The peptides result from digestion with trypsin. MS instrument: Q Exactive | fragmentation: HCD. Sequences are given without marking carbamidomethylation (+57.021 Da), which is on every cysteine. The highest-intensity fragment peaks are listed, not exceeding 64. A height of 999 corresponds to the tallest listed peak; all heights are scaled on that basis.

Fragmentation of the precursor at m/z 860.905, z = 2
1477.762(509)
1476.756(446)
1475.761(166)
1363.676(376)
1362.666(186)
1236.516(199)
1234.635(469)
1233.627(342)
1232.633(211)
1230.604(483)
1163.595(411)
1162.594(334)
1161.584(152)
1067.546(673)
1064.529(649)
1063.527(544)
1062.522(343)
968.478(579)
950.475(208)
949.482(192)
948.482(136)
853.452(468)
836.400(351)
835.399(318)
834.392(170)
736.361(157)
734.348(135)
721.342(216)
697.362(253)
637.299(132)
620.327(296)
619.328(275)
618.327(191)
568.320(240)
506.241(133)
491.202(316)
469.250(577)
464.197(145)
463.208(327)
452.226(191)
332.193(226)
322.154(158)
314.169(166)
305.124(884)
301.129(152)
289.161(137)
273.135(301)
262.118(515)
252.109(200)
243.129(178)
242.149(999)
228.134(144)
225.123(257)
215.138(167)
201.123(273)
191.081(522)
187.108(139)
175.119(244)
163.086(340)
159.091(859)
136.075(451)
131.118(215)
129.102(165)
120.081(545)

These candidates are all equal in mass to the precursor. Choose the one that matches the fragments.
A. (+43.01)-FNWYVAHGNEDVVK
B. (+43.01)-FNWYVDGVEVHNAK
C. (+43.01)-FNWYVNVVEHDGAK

Answer: B
How many b and y ions match? 6 for A, 11 for B and 6 for C.

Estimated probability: 0.85
Ions assigned: y3 (332.19), y4 (469.25), y5 (568.32), y6 (697.36), y8 (853.45), y9 (968.48), y10 (1067.55), y11 (1230.60), b1 (191.08), b2 (305.12), b3 (491.20), y1-H2O (129.10), y2-NH3 (201.12), y4-NH3 (452.23), y9-H2O (950.48), a1 (163.09), a3 (463.21), int. HN (252.11), int. NW-CO (273.14), int. NW (301.13), immonium F (120.08), immonium Y (136.08), immonium W (159.09)